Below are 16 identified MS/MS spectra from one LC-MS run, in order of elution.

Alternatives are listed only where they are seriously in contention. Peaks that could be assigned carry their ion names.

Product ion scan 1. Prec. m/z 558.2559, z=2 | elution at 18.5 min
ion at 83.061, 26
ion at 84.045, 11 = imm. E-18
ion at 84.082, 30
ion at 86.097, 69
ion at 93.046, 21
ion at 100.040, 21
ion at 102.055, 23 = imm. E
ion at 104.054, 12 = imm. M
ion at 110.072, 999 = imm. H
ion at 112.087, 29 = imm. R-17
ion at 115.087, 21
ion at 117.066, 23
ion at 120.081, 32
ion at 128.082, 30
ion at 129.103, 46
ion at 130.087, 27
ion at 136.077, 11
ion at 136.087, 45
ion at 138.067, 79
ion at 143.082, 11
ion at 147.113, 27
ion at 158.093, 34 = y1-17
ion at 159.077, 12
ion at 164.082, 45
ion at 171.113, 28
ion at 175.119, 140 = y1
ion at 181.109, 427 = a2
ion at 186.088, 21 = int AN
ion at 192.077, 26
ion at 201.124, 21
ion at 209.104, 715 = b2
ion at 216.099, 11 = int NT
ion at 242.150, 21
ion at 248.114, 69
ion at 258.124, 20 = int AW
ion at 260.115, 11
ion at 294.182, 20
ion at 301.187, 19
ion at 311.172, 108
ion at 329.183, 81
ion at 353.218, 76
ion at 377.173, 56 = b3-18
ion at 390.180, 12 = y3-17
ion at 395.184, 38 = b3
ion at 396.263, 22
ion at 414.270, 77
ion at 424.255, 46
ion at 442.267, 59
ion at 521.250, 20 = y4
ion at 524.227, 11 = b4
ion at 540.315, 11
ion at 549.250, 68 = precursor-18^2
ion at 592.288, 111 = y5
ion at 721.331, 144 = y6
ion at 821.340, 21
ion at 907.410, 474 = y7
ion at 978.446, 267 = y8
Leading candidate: HAWEANTMR (0.99)

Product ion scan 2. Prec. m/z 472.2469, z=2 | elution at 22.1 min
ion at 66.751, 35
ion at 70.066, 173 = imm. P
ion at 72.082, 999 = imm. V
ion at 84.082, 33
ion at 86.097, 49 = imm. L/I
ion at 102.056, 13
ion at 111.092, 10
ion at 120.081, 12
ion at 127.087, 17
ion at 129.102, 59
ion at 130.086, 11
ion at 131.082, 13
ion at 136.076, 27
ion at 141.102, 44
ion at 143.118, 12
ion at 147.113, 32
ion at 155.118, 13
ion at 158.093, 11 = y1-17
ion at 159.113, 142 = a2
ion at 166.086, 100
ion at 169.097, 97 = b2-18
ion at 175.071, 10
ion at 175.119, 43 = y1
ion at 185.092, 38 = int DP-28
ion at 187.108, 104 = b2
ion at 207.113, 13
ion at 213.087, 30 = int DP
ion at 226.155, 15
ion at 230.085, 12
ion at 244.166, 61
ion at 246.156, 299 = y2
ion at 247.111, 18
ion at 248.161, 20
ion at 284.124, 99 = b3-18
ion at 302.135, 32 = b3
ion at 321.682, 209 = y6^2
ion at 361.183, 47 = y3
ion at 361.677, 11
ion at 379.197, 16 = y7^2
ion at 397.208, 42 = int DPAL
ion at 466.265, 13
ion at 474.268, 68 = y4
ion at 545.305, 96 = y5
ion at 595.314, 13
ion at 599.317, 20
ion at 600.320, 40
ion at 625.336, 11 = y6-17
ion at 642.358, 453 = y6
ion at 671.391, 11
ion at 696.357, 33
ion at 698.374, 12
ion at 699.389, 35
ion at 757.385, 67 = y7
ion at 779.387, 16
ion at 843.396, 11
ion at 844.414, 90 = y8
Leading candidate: VSDPALDAR (0.99)

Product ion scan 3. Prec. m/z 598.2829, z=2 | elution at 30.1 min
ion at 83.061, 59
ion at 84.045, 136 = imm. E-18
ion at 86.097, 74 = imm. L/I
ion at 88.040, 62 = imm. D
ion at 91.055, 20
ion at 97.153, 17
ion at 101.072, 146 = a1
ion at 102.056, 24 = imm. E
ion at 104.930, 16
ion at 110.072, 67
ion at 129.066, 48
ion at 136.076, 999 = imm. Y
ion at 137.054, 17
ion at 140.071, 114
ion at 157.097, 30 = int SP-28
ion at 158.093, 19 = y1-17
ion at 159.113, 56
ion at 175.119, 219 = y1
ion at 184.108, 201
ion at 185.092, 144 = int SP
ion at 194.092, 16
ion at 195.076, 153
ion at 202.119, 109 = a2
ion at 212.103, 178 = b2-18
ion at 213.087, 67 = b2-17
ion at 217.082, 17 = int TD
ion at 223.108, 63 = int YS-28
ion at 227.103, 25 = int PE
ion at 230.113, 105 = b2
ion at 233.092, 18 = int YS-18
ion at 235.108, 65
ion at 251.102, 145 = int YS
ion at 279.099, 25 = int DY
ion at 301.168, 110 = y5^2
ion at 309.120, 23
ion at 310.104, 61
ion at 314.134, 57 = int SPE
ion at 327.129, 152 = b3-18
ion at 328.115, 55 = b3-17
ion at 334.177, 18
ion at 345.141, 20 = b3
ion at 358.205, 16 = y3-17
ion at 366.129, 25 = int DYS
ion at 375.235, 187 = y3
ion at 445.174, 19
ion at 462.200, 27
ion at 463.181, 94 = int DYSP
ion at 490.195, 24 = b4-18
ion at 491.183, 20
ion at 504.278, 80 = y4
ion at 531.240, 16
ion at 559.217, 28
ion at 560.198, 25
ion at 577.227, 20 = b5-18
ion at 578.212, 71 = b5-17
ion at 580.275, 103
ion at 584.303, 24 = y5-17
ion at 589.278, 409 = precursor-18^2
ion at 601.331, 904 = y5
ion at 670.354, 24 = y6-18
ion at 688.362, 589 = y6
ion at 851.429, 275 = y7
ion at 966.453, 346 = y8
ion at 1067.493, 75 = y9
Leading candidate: QTDYSPESLR (0.99)

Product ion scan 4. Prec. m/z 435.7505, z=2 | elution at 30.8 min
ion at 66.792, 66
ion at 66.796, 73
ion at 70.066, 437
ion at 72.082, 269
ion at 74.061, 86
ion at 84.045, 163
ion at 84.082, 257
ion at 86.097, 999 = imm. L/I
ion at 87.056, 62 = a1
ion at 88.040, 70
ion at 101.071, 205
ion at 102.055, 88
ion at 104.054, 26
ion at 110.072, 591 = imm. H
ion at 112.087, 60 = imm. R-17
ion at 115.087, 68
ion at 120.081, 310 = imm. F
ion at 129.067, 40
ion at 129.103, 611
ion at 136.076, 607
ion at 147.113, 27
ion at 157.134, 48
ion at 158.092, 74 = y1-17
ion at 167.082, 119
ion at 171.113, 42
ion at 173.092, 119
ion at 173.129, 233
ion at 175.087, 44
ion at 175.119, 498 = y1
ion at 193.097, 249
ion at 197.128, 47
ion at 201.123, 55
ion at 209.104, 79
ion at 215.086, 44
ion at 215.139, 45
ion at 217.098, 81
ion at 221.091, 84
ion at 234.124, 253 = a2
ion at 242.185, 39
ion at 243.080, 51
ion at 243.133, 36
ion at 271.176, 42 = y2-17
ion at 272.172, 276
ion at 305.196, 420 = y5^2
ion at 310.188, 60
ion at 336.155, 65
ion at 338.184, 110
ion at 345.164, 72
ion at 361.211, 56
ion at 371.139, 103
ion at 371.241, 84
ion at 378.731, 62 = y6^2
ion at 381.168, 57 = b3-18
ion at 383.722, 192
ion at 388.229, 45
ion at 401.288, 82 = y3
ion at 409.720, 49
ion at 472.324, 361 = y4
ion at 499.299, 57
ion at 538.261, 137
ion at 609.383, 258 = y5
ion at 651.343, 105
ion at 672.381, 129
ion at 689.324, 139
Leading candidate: NFHAILR (0.98)

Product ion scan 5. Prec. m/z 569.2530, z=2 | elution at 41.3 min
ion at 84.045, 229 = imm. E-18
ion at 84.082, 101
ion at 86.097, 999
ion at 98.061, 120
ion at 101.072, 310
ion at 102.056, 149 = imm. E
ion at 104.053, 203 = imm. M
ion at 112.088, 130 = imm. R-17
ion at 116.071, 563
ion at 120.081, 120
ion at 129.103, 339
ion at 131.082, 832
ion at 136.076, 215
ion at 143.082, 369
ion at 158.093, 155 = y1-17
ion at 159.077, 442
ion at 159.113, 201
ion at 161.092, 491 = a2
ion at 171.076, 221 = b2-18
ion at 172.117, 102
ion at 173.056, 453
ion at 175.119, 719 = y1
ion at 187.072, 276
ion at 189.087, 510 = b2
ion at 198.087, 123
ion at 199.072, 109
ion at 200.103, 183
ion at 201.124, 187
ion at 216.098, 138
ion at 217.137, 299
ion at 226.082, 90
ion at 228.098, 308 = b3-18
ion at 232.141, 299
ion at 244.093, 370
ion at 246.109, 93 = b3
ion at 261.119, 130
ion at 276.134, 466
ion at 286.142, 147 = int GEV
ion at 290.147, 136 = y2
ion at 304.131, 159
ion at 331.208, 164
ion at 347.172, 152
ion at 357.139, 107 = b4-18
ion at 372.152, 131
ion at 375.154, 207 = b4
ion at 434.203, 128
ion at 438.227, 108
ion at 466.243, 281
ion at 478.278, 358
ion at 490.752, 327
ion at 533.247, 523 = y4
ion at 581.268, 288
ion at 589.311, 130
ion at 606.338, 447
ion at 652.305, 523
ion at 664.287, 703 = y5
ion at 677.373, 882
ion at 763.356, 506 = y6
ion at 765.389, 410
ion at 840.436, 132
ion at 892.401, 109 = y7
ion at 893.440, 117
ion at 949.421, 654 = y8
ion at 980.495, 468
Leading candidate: STGEVMGWDR (0.99)

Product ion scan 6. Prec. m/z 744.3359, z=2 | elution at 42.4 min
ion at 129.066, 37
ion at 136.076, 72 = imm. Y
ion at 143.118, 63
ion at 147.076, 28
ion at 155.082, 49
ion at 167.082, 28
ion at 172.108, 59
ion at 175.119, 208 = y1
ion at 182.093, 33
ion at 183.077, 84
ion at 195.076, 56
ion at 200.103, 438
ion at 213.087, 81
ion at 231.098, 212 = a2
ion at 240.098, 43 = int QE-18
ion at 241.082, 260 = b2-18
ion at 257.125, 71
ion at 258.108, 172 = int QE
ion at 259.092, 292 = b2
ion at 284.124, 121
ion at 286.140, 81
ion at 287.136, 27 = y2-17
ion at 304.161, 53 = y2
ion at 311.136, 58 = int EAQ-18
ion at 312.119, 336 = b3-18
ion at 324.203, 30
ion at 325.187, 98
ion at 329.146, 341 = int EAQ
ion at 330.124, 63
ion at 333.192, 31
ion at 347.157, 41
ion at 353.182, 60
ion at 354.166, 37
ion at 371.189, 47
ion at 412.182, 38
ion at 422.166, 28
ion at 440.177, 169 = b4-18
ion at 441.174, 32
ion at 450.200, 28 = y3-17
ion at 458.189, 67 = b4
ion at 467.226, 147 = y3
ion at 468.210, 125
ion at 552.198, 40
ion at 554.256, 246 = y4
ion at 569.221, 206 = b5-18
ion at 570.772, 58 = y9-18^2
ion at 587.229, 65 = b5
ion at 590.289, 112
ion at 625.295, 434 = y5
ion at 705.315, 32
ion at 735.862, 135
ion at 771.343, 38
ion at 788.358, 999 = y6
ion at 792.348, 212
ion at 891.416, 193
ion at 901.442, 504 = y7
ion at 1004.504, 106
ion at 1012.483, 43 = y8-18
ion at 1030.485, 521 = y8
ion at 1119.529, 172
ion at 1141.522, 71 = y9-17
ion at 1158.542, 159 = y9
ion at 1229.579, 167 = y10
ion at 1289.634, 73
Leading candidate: EEAQEIYASYER (0.99)
Apparently also in the isolation window: QAGIDIVSDGEQTR [z=2] - 200.103 -> b2 | 257.125 -> b3 | 590.289 -> y5 | 705.315 -> y6 | 792.348 -> y7 | 891.416 -> y8 | 1004.504 -> y9 | 1119.529 -> y10 | 1289.634 -> y12

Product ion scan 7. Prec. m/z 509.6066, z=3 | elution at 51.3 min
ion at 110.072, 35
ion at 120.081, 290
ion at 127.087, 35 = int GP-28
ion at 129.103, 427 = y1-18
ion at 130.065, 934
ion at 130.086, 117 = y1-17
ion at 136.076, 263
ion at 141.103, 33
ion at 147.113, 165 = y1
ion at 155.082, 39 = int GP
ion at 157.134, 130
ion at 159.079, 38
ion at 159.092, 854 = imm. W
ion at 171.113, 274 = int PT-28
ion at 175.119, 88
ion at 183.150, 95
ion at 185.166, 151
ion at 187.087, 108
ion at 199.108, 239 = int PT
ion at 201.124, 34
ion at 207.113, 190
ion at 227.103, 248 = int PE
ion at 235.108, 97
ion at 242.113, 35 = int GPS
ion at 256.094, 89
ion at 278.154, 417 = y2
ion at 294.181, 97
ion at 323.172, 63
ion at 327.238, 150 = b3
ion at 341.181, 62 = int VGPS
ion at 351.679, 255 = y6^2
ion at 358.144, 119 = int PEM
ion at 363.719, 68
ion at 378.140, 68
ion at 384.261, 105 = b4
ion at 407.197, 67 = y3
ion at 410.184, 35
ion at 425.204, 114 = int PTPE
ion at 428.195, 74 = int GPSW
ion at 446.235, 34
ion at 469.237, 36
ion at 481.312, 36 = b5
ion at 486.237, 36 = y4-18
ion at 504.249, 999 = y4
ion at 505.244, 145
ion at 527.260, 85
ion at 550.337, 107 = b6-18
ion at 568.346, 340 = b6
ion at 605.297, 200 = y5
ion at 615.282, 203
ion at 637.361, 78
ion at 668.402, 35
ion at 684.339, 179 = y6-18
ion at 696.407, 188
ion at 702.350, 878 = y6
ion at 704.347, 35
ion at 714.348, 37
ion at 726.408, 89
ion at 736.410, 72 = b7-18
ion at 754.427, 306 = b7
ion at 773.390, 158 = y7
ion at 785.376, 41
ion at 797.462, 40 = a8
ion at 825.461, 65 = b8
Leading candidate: KVVGPSWAPTPEMK (0.99)

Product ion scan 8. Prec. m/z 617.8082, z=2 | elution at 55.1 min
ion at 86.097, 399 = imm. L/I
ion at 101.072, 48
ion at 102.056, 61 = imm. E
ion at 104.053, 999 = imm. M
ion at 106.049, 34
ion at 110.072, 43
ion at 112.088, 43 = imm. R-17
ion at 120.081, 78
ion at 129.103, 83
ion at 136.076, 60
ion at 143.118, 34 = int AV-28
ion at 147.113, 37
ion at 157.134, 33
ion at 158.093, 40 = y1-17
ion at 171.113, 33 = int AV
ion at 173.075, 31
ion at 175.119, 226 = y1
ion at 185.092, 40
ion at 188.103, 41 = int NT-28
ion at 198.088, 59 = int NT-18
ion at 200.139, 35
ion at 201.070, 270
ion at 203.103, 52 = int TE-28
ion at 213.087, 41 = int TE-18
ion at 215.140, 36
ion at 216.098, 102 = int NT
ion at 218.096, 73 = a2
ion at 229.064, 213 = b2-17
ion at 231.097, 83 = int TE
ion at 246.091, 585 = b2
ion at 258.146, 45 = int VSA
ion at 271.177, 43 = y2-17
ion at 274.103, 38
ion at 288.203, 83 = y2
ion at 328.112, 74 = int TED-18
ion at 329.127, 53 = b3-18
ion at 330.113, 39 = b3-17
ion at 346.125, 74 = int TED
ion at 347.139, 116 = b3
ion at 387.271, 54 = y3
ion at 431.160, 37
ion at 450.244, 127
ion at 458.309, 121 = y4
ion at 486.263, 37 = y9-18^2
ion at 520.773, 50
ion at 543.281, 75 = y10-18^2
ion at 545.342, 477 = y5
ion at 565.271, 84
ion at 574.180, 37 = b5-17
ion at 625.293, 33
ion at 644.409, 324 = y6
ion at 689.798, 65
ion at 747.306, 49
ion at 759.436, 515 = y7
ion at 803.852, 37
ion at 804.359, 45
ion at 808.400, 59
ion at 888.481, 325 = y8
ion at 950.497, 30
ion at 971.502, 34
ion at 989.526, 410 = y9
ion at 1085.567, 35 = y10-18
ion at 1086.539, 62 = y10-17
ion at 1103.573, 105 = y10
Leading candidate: MNTEDVSAVLR (0.99)

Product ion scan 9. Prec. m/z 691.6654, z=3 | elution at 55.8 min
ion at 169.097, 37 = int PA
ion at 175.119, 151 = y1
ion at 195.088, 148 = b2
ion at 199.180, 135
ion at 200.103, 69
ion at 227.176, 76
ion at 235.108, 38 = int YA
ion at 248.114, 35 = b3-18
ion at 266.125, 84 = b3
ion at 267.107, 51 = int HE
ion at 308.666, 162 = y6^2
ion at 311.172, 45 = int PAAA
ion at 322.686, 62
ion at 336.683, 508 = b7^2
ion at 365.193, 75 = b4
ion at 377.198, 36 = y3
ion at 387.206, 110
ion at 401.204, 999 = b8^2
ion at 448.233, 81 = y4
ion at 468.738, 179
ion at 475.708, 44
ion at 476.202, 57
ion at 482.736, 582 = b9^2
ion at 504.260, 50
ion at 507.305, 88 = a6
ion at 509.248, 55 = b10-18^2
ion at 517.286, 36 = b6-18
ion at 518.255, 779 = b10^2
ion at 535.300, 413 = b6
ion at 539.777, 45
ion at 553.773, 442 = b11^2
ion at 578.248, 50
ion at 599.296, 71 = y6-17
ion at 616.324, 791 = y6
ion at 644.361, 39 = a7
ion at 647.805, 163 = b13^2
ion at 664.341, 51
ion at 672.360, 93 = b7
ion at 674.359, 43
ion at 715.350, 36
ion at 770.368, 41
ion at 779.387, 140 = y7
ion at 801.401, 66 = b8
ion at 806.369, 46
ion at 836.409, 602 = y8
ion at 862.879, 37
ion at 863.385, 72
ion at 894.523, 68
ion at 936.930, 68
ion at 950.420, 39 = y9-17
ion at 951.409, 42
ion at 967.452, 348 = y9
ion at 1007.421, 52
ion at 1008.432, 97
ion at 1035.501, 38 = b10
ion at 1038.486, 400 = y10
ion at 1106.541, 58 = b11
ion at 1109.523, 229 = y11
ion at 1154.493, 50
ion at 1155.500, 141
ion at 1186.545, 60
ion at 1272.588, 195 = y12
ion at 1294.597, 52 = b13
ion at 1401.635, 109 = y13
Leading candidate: HGAVGLHEYAAMGYPAAAMR (0.99)

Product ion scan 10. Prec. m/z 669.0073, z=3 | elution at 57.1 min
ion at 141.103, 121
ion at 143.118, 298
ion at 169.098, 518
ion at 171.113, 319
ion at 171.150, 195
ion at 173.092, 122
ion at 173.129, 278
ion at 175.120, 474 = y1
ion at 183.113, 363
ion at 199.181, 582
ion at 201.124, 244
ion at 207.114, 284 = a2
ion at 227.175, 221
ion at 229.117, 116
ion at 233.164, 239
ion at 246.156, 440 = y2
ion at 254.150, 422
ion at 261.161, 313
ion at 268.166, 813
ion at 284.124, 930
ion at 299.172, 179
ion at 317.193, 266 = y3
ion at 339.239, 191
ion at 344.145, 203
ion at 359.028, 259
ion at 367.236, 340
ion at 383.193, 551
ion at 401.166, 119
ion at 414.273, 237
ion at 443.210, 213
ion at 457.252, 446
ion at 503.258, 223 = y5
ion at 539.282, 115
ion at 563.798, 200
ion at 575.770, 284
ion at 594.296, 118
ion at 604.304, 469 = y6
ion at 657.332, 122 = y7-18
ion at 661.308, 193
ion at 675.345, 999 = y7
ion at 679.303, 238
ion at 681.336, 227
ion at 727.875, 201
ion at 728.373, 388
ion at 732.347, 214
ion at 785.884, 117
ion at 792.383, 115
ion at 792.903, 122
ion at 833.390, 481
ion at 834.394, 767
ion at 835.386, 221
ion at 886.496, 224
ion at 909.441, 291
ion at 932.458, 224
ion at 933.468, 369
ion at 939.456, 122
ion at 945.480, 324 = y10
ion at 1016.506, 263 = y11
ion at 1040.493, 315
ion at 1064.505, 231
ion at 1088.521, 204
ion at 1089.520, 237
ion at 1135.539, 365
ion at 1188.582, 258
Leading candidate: AYSNQVQVVAGNVATADAAR (0.90)

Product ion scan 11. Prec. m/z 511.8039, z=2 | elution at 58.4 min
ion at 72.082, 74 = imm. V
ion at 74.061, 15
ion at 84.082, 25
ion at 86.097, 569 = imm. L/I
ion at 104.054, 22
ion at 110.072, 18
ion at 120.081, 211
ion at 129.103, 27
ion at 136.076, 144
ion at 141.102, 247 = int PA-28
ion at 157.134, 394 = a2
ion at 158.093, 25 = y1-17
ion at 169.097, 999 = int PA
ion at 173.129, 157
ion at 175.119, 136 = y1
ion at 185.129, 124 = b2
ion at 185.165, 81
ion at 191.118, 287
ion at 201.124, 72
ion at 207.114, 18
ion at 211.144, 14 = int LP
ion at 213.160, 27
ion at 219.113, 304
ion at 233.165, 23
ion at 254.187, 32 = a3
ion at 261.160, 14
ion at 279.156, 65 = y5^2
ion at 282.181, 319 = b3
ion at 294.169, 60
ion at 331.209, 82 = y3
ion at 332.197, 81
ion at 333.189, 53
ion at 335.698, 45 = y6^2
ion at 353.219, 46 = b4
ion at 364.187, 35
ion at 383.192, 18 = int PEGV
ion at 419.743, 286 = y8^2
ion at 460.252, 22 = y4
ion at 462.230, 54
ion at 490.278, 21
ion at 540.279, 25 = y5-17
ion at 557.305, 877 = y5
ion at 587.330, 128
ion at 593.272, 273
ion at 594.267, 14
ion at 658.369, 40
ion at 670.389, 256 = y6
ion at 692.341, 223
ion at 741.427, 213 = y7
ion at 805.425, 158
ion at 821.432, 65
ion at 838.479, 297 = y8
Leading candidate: ALPALPEGVR (0.99)
Apparently also in the isolation window: AFLVMESAR [z=2] - 219.113 -> b2 | 332.197 -> b3 | 333.189 -> y3 | 462.230 -> y4 | 593.272 -> y5 | 692.341 -> y6 | 805.425 -> y7

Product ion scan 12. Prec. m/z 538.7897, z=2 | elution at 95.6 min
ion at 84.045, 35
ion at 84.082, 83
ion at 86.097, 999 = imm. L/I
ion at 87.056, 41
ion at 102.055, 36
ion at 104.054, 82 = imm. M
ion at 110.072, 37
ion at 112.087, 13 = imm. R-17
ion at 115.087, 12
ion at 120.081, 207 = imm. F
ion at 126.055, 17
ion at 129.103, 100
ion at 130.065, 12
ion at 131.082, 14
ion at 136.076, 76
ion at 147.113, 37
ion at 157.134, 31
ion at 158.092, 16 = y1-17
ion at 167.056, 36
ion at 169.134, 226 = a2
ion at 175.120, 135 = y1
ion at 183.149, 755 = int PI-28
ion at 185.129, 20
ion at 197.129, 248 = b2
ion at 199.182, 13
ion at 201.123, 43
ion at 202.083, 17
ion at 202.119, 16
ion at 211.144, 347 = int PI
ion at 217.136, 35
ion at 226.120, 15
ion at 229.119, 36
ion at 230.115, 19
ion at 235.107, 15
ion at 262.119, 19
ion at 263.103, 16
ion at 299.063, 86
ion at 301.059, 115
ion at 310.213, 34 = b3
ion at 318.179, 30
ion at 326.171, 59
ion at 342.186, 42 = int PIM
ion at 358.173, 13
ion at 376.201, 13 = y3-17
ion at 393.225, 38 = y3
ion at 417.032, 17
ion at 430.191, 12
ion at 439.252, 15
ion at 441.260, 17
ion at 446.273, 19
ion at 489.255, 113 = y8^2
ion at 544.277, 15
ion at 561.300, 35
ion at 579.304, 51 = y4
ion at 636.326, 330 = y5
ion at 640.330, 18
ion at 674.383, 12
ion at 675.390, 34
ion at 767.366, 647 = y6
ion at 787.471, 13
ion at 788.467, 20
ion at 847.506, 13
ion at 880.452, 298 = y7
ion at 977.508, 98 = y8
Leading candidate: VPIMGWFAR (0.99)

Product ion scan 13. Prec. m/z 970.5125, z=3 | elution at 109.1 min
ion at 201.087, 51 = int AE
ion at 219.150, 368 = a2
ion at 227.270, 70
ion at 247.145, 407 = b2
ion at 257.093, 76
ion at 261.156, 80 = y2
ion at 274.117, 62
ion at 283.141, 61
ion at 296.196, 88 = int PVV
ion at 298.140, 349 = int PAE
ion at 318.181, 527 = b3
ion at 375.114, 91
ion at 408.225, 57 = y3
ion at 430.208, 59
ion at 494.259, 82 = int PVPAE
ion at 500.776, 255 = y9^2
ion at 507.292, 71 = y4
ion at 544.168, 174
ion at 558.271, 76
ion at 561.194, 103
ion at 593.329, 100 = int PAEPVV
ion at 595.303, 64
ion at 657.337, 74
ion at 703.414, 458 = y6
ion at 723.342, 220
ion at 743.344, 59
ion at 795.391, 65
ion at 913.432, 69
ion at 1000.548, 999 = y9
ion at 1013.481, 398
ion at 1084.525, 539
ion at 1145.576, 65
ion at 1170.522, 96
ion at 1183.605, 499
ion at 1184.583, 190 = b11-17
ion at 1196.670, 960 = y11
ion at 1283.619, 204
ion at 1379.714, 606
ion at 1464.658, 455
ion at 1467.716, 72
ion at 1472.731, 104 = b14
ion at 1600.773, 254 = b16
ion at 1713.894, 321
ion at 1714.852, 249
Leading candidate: FVAIGLNYADHAAEAGLPVPAEPVVFNK (0.90)

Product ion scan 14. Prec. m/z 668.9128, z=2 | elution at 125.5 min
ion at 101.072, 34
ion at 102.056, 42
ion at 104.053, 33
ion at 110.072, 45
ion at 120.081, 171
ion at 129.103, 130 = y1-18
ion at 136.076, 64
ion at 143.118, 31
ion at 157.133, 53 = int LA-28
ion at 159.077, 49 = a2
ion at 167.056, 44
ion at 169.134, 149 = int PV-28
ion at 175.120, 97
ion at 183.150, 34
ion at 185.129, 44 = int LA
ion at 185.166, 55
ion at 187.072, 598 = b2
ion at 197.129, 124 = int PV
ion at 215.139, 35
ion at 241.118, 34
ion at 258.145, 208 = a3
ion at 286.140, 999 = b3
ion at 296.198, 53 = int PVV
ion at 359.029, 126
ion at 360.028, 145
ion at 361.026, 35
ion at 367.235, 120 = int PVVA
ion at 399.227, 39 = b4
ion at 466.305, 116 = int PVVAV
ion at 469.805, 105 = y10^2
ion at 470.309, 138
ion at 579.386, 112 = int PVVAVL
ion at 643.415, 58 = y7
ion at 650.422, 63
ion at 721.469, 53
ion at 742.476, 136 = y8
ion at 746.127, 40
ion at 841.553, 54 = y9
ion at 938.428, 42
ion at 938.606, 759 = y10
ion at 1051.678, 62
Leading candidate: DAVLPVVAVLAAAK (0.90)

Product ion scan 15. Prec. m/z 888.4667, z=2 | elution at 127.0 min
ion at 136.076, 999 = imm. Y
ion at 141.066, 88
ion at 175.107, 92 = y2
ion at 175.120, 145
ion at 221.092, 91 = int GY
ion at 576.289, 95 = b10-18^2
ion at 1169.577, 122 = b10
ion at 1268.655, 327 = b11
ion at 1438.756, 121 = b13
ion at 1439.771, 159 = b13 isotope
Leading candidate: FLEEHGLLTEVLGYVG (0.90)

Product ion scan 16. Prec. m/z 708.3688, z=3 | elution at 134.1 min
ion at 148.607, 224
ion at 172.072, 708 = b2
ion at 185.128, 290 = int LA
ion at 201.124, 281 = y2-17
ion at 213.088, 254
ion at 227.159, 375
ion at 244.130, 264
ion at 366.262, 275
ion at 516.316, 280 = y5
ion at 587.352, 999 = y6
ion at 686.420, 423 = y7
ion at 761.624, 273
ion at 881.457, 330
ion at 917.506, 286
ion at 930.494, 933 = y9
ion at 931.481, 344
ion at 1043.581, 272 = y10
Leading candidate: GNLNPVDGLAEIDEVAAQVAK (0.90)

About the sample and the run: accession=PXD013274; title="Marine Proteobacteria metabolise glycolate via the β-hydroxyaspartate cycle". Sample origin: Paracoccus denitrificans PD1222. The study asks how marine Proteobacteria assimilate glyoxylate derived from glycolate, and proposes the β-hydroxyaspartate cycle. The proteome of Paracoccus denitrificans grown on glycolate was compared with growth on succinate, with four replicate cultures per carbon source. Conditions of this sample: strain: PD1222; material: cells; time: mid-exponential phase; extract: SDS lysate, tryptic peptides (SP3). Proteolytic enzyme: trypsin. Instrument used: Q Exactive.